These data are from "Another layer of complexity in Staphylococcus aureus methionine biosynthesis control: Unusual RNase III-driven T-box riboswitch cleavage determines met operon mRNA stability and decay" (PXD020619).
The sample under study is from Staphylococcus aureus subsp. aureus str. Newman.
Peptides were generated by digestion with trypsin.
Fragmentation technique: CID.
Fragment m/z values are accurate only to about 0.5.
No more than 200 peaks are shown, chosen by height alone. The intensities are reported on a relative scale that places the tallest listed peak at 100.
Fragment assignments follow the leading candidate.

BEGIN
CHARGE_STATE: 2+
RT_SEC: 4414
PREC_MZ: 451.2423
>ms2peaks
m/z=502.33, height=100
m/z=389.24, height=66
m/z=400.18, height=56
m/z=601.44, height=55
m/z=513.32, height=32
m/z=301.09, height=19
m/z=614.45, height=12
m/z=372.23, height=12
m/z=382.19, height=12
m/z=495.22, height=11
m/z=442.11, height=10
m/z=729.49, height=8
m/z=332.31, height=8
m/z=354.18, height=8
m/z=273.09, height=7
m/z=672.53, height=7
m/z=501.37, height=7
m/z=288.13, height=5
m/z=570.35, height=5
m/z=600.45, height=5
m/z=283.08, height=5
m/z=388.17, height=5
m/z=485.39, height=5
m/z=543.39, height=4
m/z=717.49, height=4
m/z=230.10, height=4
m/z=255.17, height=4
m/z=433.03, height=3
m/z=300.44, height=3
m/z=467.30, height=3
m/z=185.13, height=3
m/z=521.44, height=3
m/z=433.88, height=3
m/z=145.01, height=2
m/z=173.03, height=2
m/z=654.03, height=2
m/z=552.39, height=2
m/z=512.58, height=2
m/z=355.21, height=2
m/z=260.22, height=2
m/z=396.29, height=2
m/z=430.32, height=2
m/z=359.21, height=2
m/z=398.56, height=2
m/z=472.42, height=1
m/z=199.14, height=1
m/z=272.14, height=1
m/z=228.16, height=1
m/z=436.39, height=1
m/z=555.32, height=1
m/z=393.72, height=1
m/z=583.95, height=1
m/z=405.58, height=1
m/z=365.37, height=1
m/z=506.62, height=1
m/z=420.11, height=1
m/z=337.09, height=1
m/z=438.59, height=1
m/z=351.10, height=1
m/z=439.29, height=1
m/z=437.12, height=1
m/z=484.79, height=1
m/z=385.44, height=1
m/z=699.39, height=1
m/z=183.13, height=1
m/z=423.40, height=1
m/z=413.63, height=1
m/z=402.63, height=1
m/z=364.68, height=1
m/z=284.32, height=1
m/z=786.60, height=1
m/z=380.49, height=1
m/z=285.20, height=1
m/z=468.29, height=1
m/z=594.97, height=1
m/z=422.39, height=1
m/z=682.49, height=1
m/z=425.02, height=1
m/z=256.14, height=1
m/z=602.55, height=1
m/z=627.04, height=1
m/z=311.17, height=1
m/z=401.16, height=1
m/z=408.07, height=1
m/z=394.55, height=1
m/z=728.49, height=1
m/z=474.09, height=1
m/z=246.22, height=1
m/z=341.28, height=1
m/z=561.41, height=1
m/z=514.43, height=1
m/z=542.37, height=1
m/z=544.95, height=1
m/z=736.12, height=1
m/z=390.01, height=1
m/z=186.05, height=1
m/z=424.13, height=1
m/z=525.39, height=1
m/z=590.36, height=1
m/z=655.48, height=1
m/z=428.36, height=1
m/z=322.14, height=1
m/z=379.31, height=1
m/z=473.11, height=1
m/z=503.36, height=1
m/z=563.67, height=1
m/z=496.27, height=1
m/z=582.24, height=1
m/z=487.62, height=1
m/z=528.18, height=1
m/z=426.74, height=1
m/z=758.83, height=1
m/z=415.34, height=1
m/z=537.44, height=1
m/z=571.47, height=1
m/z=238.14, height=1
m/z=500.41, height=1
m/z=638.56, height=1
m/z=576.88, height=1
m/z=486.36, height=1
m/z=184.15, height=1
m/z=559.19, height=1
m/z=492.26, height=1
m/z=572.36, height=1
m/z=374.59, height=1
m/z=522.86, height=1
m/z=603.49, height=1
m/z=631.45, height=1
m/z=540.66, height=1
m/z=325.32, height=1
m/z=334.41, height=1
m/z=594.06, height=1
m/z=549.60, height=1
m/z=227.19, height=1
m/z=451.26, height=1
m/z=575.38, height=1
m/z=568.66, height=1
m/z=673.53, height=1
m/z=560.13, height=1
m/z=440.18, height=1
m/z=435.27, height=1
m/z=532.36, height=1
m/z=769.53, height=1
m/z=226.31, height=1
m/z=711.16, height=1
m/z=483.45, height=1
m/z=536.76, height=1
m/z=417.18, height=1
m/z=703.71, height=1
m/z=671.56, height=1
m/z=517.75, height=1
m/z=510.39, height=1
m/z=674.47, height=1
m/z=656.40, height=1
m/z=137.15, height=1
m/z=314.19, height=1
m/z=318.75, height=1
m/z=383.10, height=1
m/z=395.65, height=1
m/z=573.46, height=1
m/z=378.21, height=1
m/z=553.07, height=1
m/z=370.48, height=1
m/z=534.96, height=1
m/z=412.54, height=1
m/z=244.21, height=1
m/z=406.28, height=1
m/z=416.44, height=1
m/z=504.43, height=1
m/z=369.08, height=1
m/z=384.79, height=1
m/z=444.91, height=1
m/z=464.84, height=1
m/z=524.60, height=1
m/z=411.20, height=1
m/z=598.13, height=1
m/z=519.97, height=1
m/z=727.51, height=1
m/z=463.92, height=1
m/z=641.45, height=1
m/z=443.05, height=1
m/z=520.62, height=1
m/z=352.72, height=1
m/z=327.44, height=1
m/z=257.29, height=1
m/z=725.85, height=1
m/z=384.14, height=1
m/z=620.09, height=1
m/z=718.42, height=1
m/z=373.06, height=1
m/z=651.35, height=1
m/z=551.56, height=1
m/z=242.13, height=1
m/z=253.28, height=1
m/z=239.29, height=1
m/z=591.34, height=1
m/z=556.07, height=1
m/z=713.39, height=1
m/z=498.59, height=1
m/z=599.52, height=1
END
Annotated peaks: {"332.31": "y2", "389.24": "y3", "502.33": "y4", "400.18": "b4", "513.32": "b5", "570.35": "b6", "255.17": "b3-NH3", "382.19": "b4-H2O", "495.22": "b5-H2O", "372.23": "y3-NH3 or a4", "442.11": "prec-H2O++", "383.10": "b4-H2O isotope", "401.16": "b4 isotope", "496.27": "b5-H2O isotope", "503.36": "y4 isotope", "514.43": "b5 isotope", "571.47": "b6 isotope"}
Best candidate: SPSQLGFR(+10.01) - 99%
Modified residues: a heavy SILAC label on R8; Matched intensity: 53%; Observed mass: 900.470 Da; Order not fixed by the main ion series: S1-Q4, F7-R8